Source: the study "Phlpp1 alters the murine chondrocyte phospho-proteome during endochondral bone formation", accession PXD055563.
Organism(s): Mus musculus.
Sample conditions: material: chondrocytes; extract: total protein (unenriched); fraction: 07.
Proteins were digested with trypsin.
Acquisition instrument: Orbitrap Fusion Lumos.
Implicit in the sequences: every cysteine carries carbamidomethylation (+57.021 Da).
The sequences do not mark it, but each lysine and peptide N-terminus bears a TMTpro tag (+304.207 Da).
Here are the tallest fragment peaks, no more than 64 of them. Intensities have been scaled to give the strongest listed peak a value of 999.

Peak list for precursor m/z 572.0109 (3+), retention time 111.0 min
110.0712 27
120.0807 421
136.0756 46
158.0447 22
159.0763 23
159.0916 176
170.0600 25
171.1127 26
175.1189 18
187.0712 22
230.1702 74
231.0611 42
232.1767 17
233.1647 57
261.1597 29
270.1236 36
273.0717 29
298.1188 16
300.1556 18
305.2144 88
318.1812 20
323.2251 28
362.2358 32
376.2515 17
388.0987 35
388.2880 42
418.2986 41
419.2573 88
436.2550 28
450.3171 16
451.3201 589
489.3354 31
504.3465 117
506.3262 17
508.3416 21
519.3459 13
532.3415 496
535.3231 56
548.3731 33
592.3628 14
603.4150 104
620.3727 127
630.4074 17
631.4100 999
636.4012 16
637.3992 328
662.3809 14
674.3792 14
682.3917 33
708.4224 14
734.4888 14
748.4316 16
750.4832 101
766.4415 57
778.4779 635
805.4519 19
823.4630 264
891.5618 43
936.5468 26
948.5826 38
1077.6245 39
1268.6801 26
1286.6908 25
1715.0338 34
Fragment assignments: 451.3201 = y1 | 637.3992 = y2 | 766.4415 = y3 | 823.4630 = y4 | 936.5468 = y5 | 362.2358 = b1 | 419.2573 = b2 | 532.3415 = b3 | 631.4100 = b4 | 778.4779 = b5 | 891.5618 = b6 | 948.5826 = b7 | 1077.6245 = b8 | 620.3727 = y2-17 | 748.4316 = y3-18 | 805.4519 = y4-18 | 504.3465 = a3 | 603.4150 = a4 | 750.4832 = a5 | 159.0763 = internal GE-28 | 171.1127 = internal GL | 187.0712 = internal GE | 233.1647 = internal FI-28 | 261.1597 = internal FI | 300.1556 = internal IGE | 318.1812 = internal FIG | 120.0807 = F immonium | 159.0916 = W immonium | 305.2144 = whole tag
Possible identities:
1. GGLVFIGEWK, probability 0.99
Elemental formula: C70[13C]14H130N14[15N]4O19; Monoisotopic mass: 1713.0111 Da; Intensity explained: 84%; Bond coverage: 9 of 9; From protein: Mannosyl-oligosaccharide 1,2-alpha-mannosidase IB (Man1a2, P39098); Protein positions: 440-449; Taxon: Mus musculus; Order not fixed by the main ion series: none